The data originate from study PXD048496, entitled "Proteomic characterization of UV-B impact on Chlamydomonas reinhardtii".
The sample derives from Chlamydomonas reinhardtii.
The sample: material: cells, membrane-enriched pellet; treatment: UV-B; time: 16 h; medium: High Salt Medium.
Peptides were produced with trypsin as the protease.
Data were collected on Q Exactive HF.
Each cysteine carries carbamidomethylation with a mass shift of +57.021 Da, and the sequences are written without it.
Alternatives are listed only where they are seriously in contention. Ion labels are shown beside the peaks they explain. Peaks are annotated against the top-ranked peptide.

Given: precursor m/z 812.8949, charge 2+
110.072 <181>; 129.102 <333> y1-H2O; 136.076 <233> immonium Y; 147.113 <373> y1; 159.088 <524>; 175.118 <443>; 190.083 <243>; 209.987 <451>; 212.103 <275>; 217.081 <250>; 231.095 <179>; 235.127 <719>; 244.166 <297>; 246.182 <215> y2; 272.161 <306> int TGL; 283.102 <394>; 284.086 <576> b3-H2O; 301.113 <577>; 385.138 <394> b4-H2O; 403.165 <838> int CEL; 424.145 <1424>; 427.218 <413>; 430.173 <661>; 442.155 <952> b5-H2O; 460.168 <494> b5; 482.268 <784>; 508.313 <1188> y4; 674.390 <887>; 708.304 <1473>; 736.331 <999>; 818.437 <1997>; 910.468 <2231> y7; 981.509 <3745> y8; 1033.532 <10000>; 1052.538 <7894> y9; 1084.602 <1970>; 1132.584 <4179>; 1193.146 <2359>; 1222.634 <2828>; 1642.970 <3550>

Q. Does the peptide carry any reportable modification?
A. No.

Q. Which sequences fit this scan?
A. EGDTGLAACELYVVK
Estimated confidence: 0.99